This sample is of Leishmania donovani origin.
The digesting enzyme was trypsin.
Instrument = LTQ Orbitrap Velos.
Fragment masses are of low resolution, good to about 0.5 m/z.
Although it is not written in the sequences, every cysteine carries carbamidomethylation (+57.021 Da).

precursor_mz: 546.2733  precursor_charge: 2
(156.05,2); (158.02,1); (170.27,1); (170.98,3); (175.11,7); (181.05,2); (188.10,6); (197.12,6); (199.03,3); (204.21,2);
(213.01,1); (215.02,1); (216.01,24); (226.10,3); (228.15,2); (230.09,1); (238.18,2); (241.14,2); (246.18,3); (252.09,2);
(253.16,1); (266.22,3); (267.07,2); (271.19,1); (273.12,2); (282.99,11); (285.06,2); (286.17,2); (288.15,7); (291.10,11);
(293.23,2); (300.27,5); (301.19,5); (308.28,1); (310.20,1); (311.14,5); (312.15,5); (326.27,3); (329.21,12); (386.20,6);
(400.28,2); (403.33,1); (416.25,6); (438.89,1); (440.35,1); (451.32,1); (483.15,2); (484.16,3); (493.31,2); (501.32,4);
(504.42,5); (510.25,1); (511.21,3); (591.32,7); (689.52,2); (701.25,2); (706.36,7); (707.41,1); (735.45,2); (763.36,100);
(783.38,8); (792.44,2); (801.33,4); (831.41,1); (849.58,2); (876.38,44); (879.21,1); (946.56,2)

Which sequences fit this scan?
{"NTLGDSNVSGK": "99%"}

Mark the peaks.
204.21 y2 | 291.10 y3 | 504.42 y5 | 591.32 y6 | 706.36 y7 | 763.36 y8 | 876.38 y9 | 216.01 b2 | 329.21 b3 | 386.20 b4 | 501.32 b5 | 801.33 b8 | 273.12 y3-H2O | 199.03 b2-NH3 | 311.14 b3-H2O | 484.16 b5-NH3 | 783.38 b8-H2O | 188.10 a2 | 707.41 y7 M+1

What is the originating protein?
Heat shock 70 kDa protein (HSP70, P17804), residues 553 to 563 (not unique: other genes encoding it, 10).

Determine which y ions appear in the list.
y2, y3, y5, y6, y7, y8 and y9.